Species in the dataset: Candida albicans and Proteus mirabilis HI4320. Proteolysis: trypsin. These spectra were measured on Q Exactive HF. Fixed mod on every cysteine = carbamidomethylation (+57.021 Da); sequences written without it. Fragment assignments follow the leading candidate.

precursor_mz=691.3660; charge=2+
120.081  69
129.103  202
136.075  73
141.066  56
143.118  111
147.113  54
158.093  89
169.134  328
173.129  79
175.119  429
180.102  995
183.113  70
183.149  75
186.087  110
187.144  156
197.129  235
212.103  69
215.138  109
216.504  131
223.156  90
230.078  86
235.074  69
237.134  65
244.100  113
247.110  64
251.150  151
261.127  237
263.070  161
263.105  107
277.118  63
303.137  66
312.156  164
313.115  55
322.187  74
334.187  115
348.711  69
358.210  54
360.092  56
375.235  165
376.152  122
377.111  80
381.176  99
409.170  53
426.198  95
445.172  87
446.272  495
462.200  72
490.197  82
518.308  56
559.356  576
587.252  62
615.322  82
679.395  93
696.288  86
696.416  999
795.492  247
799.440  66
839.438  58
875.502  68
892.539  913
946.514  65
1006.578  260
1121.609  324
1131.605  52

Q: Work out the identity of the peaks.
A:
175.12,y1
375.24,y3
446.27,y4
559.36,y5
696.42,y6
348.71,y6^2+
795.49,y7
892.54,y8
1006.58,y9
1121.61,y10
261.13,b2
376.15,b3
490.20,b4
587.25,b5
158.09,y1-NH3
358.21,y3-NH3
679.40,y6-NH3
875.50,y8-NH3
197.13,b2-CH4SO
312.16,b3-CH4SO
426.20,b4-CH4SO
462.20,a4
212.10,NP internal
223.16,HL-CO internal
230.08,DN internal
235.07,M[+15.9949]D-CO internal
237.13,VH internal
251.15,HL internal
263.07,M[+15.9949]D internal
322.19,HLA internal
334.19,PVH internal
377.11,M[+15.9949]DN internal
518.31,PVHLA internal

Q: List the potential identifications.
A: LM[+15.9949]DNPVHLASLR
Estimated confidence: very high, 99%

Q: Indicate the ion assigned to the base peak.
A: Ion y6 is the peak at m/z 696.416: the last 6 residues (HLASLR), charge 1+.